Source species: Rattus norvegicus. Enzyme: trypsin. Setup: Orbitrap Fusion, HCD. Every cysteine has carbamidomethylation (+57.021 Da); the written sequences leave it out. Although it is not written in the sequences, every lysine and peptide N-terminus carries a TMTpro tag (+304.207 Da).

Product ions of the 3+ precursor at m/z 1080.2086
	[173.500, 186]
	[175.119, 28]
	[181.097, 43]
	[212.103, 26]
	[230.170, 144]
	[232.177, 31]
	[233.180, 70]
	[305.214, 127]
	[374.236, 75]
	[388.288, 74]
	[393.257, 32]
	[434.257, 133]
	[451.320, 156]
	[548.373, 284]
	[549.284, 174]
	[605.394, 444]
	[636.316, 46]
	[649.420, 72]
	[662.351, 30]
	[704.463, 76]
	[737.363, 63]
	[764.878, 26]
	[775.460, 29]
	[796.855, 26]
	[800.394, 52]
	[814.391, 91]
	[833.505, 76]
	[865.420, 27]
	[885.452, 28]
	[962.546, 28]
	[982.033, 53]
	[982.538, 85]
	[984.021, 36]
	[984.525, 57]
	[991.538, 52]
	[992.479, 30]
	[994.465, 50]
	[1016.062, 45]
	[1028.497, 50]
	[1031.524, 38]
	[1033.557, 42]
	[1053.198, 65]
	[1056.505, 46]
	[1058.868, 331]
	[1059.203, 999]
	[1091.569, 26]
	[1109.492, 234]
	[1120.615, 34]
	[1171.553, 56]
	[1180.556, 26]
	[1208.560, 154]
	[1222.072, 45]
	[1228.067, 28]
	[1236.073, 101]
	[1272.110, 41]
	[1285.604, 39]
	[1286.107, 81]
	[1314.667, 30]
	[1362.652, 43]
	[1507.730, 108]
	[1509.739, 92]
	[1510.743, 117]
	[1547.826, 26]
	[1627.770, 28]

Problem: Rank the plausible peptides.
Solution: EDSTQEDVPAM[Oxidation]PALENAGTEEVGPK (90%)

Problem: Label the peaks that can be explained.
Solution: tag ion = 305.214, b_1 = 434.257, y_1 = 451.320, y_2 = 548.373, b_2 = 549.284, y_3 = 605.394, b_3 = 636.316, y_4 = 704.463, b_4 = 737.363, y_5 = 833.505, b_5 = 865.420, y_6 = 962.546, b_6 = 994.465, parent-CH4SO³⁺ = 1058.868, parent-CH4SO³⁺+i = 1059.203, b_7 = 1109.492, y_8 = 1120.615, b_8 = 1208.560, y_12 = 1547.826, b_13-CH4SO = 1627.770